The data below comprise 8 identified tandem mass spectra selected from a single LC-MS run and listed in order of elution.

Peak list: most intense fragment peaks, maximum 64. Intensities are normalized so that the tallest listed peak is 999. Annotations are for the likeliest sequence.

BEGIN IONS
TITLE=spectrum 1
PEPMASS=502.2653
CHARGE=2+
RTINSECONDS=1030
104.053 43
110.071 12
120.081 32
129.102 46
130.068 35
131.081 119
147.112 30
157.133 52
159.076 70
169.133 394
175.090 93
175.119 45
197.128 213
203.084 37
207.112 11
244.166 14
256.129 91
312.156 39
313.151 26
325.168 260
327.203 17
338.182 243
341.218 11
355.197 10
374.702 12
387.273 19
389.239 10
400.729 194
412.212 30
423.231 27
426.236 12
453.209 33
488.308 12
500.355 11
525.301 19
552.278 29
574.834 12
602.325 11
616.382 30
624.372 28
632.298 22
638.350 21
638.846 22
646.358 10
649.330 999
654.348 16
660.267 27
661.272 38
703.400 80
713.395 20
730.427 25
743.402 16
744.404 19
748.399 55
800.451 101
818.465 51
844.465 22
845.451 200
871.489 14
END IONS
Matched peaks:
175.119,y1 +R
338.182,y2 +Y
453.209,y3 +D
552.278,y4 +V
649.330,y5 +P
325.168,y5^2
748.399,y6 +V
374.702,y6^2
845.451,y7 +P
423.231,y7^2
159.076,b2 +SA
256.129,b3 +P
355.197,b4 +V
632.298,y5-17
131.081,a2
327.203,a4
169.133,PV-28 internal
197.128,PV internal
312.156,PVD internal
Assignment: SAPVPVDYR, very strong
Theoretical neutral mass: 1002.5134 Da | Error: +2.6 ppm

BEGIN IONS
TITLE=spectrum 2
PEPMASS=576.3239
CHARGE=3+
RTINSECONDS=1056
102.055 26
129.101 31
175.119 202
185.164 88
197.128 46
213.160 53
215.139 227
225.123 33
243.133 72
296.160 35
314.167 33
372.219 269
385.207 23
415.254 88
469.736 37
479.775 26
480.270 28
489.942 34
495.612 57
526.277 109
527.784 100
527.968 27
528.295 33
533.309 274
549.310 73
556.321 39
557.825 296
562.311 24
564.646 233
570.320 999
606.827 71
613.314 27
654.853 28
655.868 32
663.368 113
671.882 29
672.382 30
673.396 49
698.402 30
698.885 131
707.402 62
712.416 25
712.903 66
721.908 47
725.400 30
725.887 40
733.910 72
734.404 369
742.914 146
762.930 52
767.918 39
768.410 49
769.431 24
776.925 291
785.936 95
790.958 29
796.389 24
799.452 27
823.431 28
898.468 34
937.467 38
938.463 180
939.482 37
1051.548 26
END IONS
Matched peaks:
175.119,y1 +R
673.396,y5
415.254,y6^2 +R
479.775,y7^2 +E
557.825,y8^2 +R
671.882,y10^2 +LD
707.402,y11^2 +A
742.914,y12^2 +A
495.612,y12^3
799.452,y13^2 +L
533.309,y13^3
243.133,b2 +EL
314.167,b3 +A
385.207,b4 +A
613.314,b6 +LD
769.431,b7 +R
898.468,b8 +E
527.784,b9^2 +R
655.868,b11^2 +QK
712.416,b12^2 +L
776.925,b13^2 +E
549.310,y8-17^2
606.827,y9-17^2
663.368,y10-17^2
698.402,y11-18^2
698.885,y11-17^2
733.910,y12-18^2
734.404,y12-17^2
790.958,y13-17^2
225.123,b2-18
296.160,b3-18
767.918,b13-18^2
768.410,b13-17^2
102.055,a1
215.139,a2
570.320,precursor-18^3
672.382,y10^2 iso1
Assignment: ELAALDRERQKLER, very strong
Theoretical neutral mass: 1725.9486 Da | Error: +0.7 ppm

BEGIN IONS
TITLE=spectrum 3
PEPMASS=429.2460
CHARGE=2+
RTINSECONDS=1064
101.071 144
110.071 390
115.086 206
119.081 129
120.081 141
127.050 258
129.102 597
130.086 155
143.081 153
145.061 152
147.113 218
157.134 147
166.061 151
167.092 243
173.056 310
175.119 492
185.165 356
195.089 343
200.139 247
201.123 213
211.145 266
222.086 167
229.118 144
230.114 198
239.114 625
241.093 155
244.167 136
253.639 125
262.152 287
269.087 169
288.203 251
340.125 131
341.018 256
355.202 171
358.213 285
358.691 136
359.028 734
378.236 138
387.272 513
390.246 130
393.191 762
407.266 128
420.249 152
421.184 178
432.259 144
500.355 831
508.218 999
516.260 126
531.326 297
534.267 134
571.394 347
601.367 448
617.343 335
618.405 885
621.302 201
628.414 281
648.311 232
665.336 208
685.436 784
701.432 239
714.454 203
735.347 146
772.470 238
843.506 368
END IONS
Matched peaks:
175.119,y1 +R
288.203,y2 +I
387.272,y3 +V
500.355,y4 +L
571.394,y5 +A
628.414,y6 +G
685.436,y7 +G
173.056,b2 +GD
269.087,b4-18
340.125,b5-18
145.061,a2
Assignment: GDGGALVIR, very strong
Theoretical neutral mass: 856.4767 Da | Error: +0.9 ppm
Apparently also in the isolation window: QAHTLNIDMSR/3 at m/z 429.22, with y2 262.152, y3 393.191, y4 508.218, y5 621.302, b6 665.336, y6 735.347

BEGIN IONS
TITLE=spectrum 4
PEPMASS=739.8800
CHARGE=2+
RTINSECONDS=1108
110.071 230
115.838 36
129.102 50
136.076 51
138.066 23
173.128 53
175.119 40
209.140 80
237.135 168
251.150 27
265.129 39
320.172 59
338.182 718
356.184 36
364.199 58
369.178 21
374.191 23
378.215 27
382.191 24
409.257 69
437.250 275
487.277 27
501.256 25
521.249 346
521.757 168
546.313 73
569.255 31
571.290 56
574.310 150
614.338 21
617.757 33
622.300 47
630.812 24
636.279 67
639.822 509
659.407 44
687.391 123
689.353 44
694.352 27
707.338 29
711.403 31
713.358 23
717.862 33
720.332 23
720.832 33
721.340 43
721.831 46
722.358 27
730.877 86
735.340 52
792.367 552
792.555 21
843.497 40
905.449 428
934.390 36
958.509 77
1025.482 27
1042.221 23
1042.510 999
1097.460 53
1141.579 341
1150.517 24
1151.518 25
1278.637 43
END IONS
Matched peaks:
175.119,y1 +R
521.249,y5
636.279,y6 +D
735.340,y7 +V
792.367,y8 +G
905.449,y9 +L
1042.510,y10 +H
521.757,y10^2
1141.579,y11 +V
571.290,y11^2
1278.637,y12 +H
639.822,y12^2
689.353,y13^2 +V
338.182,b3 +TVH
437.250,b4 +V
574.310,b5 +H
687.391,b6 +L
958.509,b9 +GVD
1025.482,y10-17
630.812,y12-18^2
320.172,b3-18
173.128,a2
409.257,a4
546.313,a5
730.877,precursor-18^2
209.140,VH-28 internal
237.135,VH internal
251.150,HL internal
374.191,HVH internal
487.277,HVHL internal
110.071,H immonium
Assignment: TVHVHLGVDTGMGR, very strong
Theoretical neutral mass: 1477.7460 Da | Error: -0.4 ppm

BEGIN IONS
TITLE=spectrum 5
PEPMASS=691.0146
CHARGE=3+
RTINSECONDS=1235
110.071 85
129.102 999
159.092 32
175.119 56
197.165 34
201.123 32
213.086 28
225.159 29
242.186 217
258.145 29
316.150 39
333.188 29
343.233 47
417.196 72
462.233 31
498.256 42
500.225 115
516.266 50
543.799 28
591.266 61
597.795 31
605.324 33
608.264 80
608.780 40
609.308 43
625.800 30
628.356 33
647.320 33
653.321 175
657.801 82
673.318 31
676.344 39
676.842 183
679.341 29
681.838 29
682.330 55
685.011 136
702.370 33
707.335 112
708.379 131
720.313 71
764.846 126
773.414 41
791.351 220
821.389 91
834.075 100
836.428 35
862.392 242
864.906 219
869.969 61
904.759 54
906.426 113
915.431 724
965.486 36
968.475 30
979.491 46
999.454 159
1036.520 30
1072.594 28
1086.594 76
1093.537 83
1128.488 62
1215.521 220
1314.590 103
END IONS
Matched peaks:
175.119,y1 +R
333.188,y3 +SA
462.233,y4 +E
591.266,y5 +E
720.313,y6 +E
791.351,y7 +A
862.392,y8 +A
999.454,y9 +H
500.225,y9^2
1128.488,y10 +E
1215.521,y11 +S
608.264,y11^2
1314.590,y12 +V
657.801,y12^2
707.335,y13^2 +V
764.846,y14^2 +D
821.389,y15^2 +L
864.906,y16^2 +S
915.431,y17^2 +T
653.321,y18^3 +K
242.186,b2 +LK
343.233,b3 +T
1072.594,b10
605.324,b11^2 +H
906.426,y17-18^2
225.159,b2-17
685.011,precursor-18^3
201.123,SL internal
316.150,SLD internal
417.196,TSLD internal
110.071,H immonium
Assignment: LKTSLDVVSEHAAEEESAR, very strong
Theoretical neutral mass: 2070.0229 Da | Error: -0.5 ppm

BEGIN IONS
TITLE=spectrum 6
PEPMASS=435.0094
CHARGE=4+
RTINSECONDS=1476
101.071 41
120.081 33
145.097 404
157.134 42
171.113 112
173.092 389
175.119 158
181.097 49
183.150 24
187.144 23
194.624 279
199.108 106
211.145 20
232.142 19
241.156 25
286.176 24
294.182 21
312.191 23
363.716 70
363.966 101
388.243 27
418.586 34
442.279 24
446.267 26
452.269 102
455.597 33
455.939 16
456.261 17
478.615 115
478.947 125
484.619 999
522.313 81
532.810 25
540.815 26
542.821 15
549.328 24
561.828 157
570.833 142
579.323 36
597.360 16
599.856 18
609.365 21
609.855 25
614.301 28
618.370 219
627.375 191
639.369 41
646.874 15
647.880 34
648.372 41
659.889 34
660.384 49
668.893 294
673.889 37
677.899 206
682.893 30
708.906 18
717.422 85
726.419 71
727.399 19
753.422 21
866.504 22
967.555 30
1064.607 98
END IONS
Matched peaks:
175.119,y1 +R
388.243,y3 +GR
194.624,y3^2
570.833,y10^2
627.375,y11^2 +I
418.586,y11^3
677.899,y12^2 +T
452.269,y12^3
726.419,y13^2 +P
484.619,y13^3
363.716,y13^4
522.313,y14^3 +L
173.092,b2 +TA
286.176,b3 +L
597.360,b6 +PTI
561.828,y10-18^2
618.370,y11-18^2
668.893,y12-18^2
717.422,y13-18^2
609.365,b12-17^2
145.097,a2
171.113,IG internal
181.097,PT-18 internal
183.150,LP-28 internal
199.108,PT internal
211.145,LP internal
294.182,LPT-18 internal
312.191,LPT internal
363.966,y13^4 iso1
Assignment: TALPTIGIRPTIDGRR, strong
Theoretical neutral mass: 1736.0057 Da | Error: +1.6 ppm

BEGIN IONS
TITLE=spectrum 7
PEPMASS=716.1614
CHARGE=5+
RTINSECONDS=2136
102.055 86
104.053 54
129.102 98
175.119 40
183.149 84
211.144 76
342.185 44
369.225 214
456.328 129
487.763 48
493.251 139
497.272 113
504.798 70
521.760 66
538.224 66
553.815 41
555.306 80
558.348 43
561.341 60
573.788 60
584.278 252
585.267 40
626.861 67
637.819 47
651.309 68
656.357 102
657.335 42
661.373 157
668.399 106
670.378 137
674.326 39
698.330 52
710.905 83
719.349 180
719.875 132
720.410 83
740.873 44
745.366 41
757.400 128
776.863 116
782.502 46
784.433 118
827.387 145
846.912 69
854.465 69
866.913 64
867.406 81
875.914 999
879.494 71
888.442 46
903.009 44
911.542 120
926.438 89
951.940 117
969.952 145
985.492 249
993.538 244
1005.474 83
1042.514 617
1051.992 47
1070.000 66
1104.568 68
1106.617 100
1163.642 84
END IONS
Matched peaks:
175.119,y1 +R
558.348,y4 +LNR
487.763,y8^2
573.788,y10^2 +GD
637.819,y11^2 +Q
719.349,y12^2 +Y
776.863,y13^2 +D
827.387,y14^2 +T
875.914,y15^2 +P
584.278,y15^3
926.438,y16^2 +T
969.952,y17^2 +S
1005.474,y18^2 +A
1070.000,y19^2 +E
782.502,b7
911.542,b8 +E
504.798,b9^2 +P
561.341,b10^2 +I
626.861,b11^2 +M
670.378,b12^2 +S
784.433,b14^2 +VE
866.913,y15-18^2
867.406,y15-17^2
661.373,b12-18^2
710.905,b13-18^2
854.465,b16-18^2
183.149,PI-28 internal
211.144,PI internal
342.185,PIM internal
102.055,E immonium
104.053,M immonium
Assignment: KAKPIMLEPIMSVEASTPTDYQGDIMGDLNRR, very strong
Theoretical neutral mass: 3575.7786 Da | Error: -2.2 ppm
Apparently also in the isolation window: KITIPDPNNIGPMTTWPPR/3 at m/z 716.71, with y3 369.225, y4 555.306, b6 668.399, y6 757.400, b8 879.494, y7 888.442, y8 985.492, b9 993.538, y9 1042.514, b10 1106.617, b11 1163.642

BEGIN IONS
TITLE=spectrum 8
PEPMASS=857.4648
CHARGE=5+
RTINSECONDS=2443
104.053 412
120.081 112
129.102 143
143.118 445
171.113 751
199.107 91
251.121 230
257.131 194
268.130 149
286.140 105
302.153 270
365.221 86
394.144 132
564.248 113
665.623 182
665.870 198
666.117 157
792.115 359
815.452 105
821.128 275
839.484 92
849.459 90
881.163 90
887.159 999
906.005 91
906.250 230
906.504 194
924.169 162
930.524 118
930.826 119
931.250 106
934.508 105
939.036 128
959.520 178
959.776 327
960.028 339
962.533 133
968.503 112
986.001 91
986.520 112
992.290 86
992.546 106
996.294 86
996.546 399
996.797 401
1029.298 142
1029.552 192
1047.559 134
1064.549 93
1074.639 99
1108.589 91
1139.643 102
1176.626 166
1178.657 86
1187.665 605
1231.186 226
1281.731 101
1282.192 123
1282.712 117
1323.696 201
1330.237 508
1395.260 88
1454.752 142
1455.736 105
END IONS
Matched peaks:
365.221,y3 +AFK
1108.589,y10
839.484,y15^2
939.036,y17^2 +AK
1074.639,y20^2 +SAI
1187.665,y22^2 +PE
792.115,y22^3
1231.186,y23^2 +S
821.128,y23^3
1281.731,y24^2 +T
1330.237,y25^2 +P
887.159,y25^3
171.113,b2 +VA
302.153,b3 +M
564.248,b5 +FD
930.826,b27^3
129.102,y1-18
930.524,y17-17^2
1178.657,y22-18^2
143.118,a2
199.107,PT internal
286.140,DVA internal
394.144,MFD internal
104.053,M immonium
120.081,F immonium
Assignment: VAMFDVAGVHIELLEPTSPESAIAKAIEKKGEGIHHIAFK, strong
Theoretical neutral mass: 4282.2824 Da | Error: +1.2 ppm

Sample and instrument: Sample species: Akkermansia muciniphila ATCC BAA-835. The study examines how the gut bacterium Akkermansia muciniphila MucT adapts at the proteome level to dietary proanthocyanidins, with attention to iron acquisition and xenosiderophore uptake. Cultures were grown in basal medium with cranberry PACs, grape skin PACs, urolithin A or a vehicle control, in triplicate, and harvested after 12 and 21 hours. Conditions of this sample: strain: MucT (ATCC BAA-835); material: cells; medium: basal medium; treatment: vehicle control; time: 12 h. enzyme=trypsin. Data were collected with HCD fragmentation on Orbitrap Exploris 480.